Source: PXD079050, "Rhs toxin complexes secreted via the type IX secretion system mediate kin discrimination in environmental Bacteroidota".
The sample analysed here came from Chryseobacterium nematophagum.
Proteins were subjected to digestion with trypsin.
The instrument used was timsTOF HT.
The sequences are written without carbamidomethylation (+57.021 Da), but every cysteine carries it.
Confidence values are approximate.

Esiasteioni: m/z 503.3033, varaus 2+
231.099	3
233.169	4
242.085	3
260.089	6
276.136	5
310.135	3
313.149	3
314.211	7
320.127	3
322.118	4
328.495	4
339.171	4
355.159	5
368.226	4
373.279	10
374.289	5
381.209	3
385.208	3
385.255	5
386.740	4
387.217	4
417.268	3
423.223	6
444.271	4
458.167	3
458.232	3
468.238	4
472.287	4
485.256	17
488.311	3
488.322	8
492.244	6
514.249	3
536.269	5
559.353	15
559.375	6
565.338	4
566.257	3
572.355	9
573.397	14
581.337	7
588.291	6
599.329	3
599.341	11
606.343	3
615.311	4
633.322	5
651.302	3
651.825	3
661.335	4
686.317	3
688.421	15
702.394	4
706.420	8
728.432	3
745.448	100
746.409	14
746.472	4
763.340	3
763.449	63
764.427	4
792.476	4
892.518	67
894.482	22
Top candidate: IFGN[Deamidated]SLLLK (0.99)
Modifications: deamidation on N4
Error: +1.4 ppm
Matched intensity: 42%
Bonds covered: 6 of 8
Protein's organism: Chryseobacterium nematophagum
Observed mass: 1004.592 Da
Order not fixed by the main ion series: S5-L6, L8-K9
Ions assigned: 233.17 a_2, 260.09 int GN[Deamidated]S, 373.28 y_3, 573.40 y_5, 615.31 b_6-18, 633.32 b_6, 688.42 y_6, 728.43 y_7-17, 745.45 y_7, 746.41 b_7, 892.52 y_8